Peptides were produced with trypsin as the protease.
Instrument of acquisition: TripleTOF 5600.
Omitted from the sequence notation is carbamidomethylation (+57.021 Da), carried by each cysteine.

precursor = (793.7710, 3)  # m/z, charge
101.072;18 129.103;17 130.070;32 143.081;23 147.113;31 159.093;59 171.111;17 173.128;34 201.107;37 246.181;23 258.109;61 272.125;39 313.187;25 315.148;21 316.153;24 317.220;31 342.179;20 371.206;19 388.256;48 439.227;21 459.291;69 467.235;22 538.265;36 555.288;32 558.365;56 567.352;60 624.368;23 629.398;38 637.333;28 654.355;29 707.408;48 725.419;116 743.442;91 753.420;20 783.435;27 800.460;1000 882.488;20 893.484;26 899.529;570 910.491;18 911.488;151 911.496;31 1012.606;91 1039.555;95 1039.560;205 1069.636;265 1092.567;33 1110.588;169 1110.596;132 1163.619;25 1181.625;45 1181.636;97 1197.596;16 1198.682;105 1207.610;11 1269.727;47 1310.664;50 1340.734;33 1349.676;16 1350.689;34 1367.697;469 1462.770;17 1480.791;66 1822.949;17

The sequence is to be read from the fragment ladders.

The 3+ precursor ion, m/z 793.7710, has neutral mass 2378.291 Da.

y ladder, read from the C-terminal end, beginning with water plus a proton (19.018):
y1 147.113: +128.095 = K
y2 246.181: +99.068 = V
y3 317.220: +71.039 = A
y4 388.256: +71.036 = A
y5 459.291: +71.035 = A
y6 558.365: +99.074 = V
y7 629.398: +71.033 = A
y8 743.442: +114.044 = N
y9 800.460: +57.018 = G
y10 899.529: +99.069 = V
y11 1012.606: +113.077 = L/I
y12 1069.636: +57.030 = G
y13 1198.682: +129.046 = E
y14 1269.727: +71.045 = A
How far from the last y ion to MH+? 1109.57 = a stretch of undetermined residues

From the N-terminus, the b series, with one proton (1.007) as its origin:
b(n) 567.352: +566.345 = a stretch of undetermined residues
b(n) 624.368: +57.016 = G
b(n) 725.419: +101.051 = T
b(n) 911.496: +186.077 = W
b(n) 1039.555: +128.059 = Q
b(n) 1110.596: +71.041 = A
b(n) 1181.636: +71.040 = A
b(n) 1310.664: +129.028 = E
b(n) 1367.697: +57.033 = G
b(n) 1480.791: +113.094 = L/I

From these steps alone: <566.345>GTWQAAEGLVGNAVAAAVK. L stands for leucine or isoleucine, which have the same mass.

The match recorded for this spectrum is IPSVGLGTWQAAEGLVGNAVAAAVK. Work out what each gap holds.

IPSVGL accounts for the 566.345 gap (calc. 566.343).
Total: 2378.296 Da calculated, 2378.291 Da from the precursor.

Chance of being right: 99%
Identified fragments: y1 = 147.113; y2 = 246.181; y3 = 317.220; y4 = 388.256; y5 = 459.291; y6 = 558.365; y7 = 629.398; y8 = 743.442; y9 = 800.460; y10 = 899.529; y11 = 1012.606; y12 = 1069.636; y13 = 1198.682; y14 = 1269.727; y15 = 1340.734; b6 = 567.352; b7 = 624.368; b8 = 725.419; b9 = 911.496; b10 = 1039.555; b11 = 1110.596; b12 = 1181.636; b13 = 1310.664; b14 = 1367.697; b15 = 1480.791; y1-H2O = 129.103; y9-NH3 = 783.435; b8-H2O = 707.408; b9-H2O = 893.484; b11-H2O = 1092.567; b12-H2O = 1163.619; b14-H2O = 1349.676; b14-NH3 = 1350.689; b15-H2O = 1462.770; int(AA) = 143.081; int(AEG) = 258.109; int(AAE) = 272.125; int(AVAA) = 313.187; int(WQ) = 315.148; int(VGNA) = 342.179; Imm-Q = 101.072; Imm-W = 159.093